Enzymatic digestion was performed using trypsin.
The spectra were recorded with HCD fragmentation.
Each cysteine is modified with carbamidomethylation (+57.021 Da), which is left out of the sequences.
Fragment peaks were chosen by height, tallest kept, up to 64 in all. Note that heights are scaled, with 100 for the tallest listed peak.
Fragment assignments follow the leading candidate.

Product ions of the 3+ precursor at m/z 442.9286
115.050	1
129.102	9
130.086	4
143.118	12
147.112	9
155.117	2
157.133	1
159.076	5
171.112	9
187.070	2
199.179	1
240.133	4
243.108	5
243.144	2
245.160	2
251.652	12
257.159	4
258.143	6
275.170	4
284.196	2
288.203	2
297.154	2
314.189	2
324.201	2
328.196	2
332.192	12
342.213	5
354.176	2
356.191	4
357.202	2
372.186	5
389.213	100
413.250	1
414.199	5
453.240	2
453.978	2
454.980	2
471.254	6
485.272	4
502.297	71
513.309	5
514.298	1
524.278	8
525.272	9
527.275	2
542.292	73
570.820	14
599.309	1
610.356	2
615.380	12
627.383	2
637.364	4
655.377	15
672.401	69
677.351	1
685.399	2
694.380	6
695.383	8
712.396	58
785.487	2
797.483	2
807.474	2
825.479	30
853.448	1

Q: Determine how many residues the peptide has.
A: 13 residues in total.

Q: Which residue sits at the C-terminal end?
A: Lysine, i.e. K.

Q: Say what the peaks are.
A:
147.112: y1 +K
275.170: y2 +Q
332.192: y3 +G
389.213: y4 +G
502.297: y5 +L
251.652: y5^2
615.380: y6 +L
672.401: y7 +G
785.487: y8 +I
243.144: b2 +KN
342.213: b3 +V
471.254: b4 +E
542.292: b5 +A
655.377: b6 +I
712.396: b7 +G
825.479: b8 +L
129.102: y1-18
130.086: y1-17
257.159: y2-18
258.143: y2-17
372.186: y4-17
485.272: y5-17
324.201: b3-18
453.240: b4-18
524.278: b5-18
637.364: b6-18
694.380: b7-18
807.474: b8-18
514.298: a5
627.383: a6
797.483: a8
115.050: int. GG
143.118: int. IG-28
171.112: int. IG
243.108: int. GGQ
284.196: int. IGL
356.191: int. LGGQ
414.199: int. NVEA

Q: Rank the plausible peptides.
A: KNVEAIGLLGGQK
Reliability: confident

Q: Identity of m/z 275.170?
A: m/z: 275.170 | Ion: y2 | Description: the last 2 residues (QK), charge 1+

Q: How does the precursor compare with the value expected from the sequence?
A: -2.1 ppm, based on a calculated m/z of 442.9295.

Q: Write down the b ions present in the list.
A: b2, b3, b4, b5, b6, b7 and b8.

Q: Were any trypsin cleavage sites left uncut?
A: Missed cleavages: 1; C-terminal to K1.